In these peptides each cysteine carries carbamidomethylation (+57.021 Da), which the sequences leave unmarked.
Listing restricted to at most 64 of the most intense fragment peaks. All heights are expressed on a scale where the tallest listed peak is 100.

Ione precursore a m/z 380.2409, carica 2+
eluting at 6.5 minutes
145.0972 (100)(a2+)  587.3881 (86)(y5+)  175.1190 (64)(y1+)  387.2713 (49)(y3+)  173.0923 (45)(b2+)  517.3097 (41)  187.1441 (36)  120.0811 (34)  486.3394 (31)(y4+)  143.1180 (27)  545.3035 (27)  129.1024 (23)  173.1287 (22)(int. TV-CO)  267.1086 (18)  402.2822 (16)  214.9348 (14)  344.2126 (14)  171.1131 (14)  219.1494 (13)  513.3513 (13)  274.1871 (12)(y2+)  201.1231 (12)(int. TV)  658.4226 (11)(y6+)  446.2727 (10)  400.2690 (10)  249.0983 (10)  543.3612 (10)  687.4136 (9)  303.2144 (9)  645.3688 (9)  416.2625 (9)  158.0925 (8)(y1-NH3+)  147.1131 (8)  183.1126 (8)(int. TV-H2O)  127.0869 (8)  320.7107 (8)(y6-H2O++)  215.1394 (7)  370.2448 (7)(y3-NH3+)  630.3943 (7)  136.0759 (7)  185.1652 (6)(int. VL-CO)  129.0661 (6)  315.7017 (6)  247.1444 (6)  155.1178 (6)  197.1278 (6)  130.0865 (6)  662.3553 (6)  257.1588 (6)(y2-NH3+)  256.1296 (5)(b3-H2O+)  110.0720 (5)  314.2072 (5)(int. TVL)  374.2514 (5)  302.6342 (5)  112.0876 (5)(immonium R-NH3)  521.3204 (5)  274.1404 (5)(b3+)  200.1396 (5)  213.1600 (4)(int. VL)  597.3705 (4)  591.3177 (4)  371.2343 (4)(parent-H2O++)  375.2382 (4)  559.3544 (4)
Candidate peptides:
1. TATVLVR [confident, 99%]
Modifications: none | Formula: C33H62N10O10 | Theoretical neutral mass: 758.4650 Da | Order taken from the database: none

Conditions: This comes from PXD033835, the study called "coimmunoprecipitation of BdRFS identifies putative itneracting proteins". Taxon: Brachypodium distachyon. Conditions of this sample: material: leaf; health: healthy; extract: co-immunoprecipitation eluate, in-gel trypsin digest. The digesting enzyme was trypsin. Note that the data were acquired on Q Exactive HF with HCD fragmentation.